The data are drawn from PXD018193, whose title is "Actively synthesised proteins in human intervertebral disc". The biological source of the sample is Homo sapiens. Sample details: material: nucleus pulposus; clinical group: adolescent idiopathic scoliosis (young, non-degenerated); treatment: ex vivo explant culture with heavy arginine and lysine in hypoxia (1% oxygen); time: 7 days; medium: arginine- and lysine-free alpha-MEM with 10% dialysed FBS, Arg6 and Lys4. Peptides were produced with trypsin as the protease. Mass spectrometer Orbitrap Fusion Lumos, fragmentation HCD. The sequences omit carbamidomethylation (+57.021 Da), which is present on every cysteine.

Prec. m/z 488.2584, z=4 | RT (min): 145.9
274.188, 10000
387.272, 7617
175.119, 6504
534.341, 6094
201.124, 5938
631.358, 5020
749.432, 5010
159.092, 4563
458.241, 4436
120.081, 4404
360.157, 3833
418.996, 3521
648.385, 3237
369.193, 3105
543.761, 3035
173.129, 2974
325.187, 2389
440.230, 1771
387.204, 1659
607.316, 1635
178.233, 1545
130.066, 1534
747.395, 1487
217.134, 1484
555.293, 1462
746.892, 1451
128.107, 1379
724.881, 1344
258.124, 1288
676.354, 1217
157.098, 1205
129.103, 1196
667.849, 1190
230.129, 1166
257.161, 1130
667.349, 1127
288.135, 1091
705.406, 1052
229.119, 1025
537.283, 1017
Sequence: VTWAPPPSIDLTNFLVR and an aluminium ion in place of three protons (+23.958 Da), position not fixed by the fragments (90%)
Precursor neutral mass: 1949.004 Da
Fragment ions:
274.188, 10000 = y2
387.272, 7617 = y3
175.119, 6504 = y1
534.341, 6094 = y4
201.124, 5938 = b2
631.358, 5020 = y5-NH3
749.432, 5010 = y6
159.092, 4563 = Imm-W
458.241, 4436 = b4
120.081, 4404 = Imm-F
360.157, 3833 = ?
418.996, 3521 = ?
648.385, 3237 = y5
369.193, 3105 = b3-H2O
543.761, 3035 = ?
173.129, 2974 = a2
325.187, 2389 = ?
440.230, 1771 = b4-H2O
387.204, 1659 = b3
607.316, 1635 = ?
178.233, 1545 = ?
130.066, 1534 = ?
747.395, 1487 = y13(2+) M+1
217.134, 1484 = ?
555.293, 1462 = b5
746.892, 1451 = y13(2+)
128.107, 1379 = ?
724.881, 1344 = ?
258.124, 1288 = internal WA
676.354, 1217 = ?
157.098, 1205 = ?
129.103, 1196 = ?
667.849, 1190 = ?
230.129, 1166 = internal WA-CO
257.161, 1130 = y2-NH3
667.349, 1127 = ?
288.135, 1091 = internal TW
705.406, 1052 = ?
229.119, 1025 = ?
537.283, 1017 = b5-H2O